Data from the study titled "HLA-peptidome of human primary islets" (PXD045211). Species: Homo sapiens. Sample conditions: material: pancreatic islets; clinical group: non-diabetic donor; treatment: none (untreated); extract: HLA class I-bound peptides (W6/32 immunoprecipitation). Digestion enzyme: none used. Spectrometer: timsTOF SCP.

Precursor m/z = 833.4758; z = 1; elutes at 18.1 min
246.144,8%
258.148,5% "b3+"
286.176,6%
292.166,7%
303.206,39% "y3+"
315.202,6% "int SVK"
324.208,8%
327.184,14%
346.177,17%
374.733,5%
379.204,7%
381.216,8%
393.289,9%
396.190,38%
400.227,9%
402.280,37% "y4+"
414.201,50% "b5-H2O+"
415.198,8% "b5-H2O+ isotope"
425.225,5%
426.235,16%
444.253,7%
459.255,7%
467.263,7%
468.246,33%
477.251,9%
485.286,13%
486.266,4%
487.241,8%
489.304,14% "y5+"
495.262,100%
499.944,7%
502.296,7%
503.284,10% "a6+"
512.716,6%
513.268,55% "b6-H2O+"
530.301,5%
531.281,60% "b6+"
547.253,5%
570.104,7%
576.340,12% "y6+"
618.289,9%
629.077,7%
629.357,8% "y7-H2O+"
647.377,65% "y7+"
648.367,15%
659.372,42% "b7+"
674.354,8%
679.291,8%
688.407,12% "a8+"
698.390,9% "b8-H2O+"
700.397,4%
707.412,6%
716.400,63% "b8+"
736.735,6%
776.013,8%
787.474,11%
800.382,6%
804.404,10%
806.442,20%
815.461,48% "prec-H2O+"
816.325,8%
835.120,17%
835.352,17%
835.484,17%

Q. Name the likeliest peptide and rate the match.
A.
1. SVASSVKGV - near certain, 99%

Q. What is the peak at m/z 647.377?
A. Identity of m/z 647.377: y7+ - the last 7 residues (ASSVKGV), charge 1+.

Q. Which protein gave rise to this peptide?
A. Dehydrogenase/reductase SDR family member 6 (BDH2, Q9BUT1), residues 133 to 141.